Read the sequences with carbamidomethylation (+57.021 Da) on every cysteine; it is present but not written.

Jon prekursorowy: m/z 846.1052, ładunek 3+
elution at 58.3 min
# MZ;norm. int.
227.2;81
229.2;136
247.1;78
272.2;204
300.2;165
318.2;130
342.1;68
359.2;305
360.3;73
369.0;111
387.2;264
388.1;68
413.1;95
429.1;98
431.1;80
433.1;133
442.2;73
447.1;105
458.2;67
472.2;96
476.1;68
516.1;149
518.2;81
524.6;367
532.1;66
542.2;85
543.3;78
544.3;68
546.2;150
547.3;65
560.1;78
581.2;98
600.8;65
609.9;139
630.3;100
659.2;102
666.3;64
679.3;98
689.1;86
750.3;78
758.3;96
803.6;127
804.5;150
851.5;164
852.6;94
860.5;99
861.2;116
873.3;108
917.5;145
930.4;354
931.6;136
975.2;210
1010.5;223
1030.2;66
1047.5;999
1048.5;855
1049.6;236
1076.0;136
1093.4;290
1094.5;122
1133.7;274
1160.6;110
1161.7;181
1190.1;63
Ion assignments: b3 272.2 | a4 359.2 | b4 387.2 | b4 iso1 388.1 | b5 518.2 | y9²⁺ 524.6 | y5 679.3 | y12²⁺ or b13²⁺ 689.1 | y6 750.3 | y7 851.5 | y7 iso1 852.6 | y15²⁺ 860.5 | y16²⁺ 917.5 | b9 930.4 | y18²⁺ 1010.5 | y9 1047.5 | y19²⁺ 1076.0 | y10 1160.6 | y21²⁺ 1190.1
Putative IDs:
  SAIDMADLITESEIPVTAYVNKR, probability 0.99
Elemental formula: C110H182N28O38S
Calculated mass: 2535.2891 Da
Precursor mass error: +1.9 ppm
Protein match: Membrane protein NfeD1b (nfeD1, P54465)
Species: Bacillus subtilis
Observed mass: 2535.294 Da

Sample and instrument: The sample originates from Bacillus subtilis subsp. subtilis NCIB 3610 = ATCC 6051 = DSM 10. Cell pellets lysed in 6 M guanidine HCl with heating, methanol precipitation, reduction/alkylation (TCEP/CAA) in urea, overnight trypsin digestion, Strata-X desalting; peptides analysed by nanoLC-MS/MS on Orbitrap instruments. Sample conditions: strain: NCIB 3610; material: pellicle biofilm cells; time: 32 h. Proteolysis was carried out with trypsin. Fragmentation type: HCD. Fragments were measured at unit resolution, so match them within 0.5 m/z.